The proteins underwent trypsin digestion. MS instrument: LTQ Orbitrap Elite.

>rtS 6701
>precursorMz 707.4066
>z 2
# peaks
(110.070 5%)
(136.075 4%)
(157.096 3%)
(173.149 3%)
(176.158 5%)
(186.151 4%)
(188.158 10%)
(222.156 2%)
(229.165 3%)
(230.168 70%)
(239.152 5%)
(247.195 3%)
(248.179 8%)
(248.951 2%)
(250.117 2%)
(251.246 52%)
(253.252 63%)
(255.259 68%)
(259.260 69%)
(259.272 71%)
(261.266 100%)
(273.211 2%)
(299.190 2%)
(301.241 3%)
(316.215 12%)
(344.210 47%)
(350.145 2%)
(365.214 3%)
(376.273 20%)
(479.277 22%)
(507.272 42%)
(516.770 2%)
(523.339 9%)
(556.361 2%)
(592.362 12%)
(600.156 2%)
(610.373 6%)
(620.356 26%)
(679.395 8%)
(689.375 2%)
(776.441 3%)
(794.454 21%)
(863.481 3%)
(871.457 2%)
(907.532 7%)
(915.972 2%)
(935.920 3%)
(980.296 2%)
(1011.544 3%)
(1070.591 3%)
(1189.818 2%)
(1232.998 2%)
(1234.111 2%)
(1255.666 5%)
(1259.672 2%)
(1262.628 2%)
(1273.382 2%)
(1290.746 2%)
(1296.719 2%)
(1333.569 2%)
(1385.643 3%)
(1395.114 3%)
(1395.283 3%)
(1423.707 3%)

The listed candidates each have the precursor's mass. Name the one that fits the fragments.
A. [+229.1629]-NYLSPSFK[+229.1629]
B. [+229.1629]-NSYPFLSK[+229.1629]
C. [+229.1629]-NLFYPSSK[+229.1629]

It is A, [+229.1629]-NYLSPSFK[+229.1629].

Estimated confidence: 99%
What each peak is: imm(Y) 136.075; tag ion 230.168; a_1 316.215; b_1 344.210; y_1 376.273; a_2 479.277; b_2 507.272; y_2 523.339; a_3 592.362; y_3 610.373; b_3 620.356; b_4-H2O 689.375; y_5-H2O 776.441; y_5 794.454; y_6 907.532; y_7 1070.591